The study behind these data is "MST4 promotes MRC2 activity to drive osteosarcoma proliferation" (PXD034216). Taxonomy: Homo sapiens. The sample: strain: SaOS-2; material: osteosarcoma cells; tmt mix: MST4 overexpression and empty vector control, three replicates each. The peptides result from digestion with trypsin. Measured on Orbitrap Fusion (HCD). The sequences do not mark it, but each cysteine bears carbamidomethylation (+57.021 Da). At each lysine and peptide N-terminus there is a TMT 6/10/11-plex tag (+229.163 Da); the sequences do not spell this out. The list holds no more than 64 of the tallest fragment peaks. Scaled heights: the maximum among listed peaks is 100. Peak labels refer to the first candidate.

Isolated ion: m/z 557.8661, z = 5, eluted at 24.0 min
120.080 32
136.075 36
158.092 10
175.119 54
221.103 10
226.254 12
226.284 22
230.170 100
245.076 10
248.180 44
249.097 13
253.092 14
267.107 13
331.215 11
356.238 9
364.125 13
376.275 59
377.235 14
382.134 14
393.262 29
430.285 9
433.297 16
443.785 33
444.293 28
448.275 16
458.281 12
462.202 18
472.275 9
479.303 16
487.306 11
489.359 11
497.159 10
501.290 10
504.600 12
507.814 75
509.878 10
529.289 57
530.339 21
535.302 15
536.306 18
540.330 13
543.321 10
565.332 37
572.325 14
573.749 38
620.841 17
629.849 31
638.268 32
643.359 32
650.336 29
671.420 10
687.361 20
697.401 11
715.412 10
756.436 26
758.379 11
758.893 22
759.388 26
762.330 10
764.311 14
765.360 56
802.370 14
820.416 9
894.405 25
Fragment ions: 175.12 (y1) | 393.26 (y5++) | 443.79 (y6++) | 479.30 (y7++) | 507.81 (y8++) | 565.33 (y9++) | 629.85 (y10++) | 687.36 (y11++) | 820.42 (y13++) | 377.24 (b1) | 448.28 (b2) | 535.30 (b3) | 650.34 (b4) | 765.36 (b5) | 894.41 (b6) | 573.75 (b8++) | 638.27 (b9++) | 764.31 (b11++) | 509.88 (b11+++) | 158.09 (y1-NH3) | 356.24 (y4-NH3++) | 620.84 (y10-H2O++) | 245.08 (int. DE) | 249.10 (int. EH-H2O) | 253.09 (int. HD) | 267.11 (int. EH) | 364.13 (int. DEH-H2O) | 382.13 (int. DEH) | 497.16 (int. DDEH) | 120.08 (F immonium) | 230.17 (intact tag)
Peptide: FASDDEHDEHDEN(+0.98)GATGPVKR
Probability: 0.95
Other candidates: none close
Modifications: deamidation on N13
Chemical formula: C111[13C]8H179N31[15N]2O44
Calculated monoisotopic mass: 2784.2993 Da
Error: -1.8 ppm
Cleavages seen: 16 of 20
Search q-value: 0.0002
Measured neutral mass: 2784.294 Da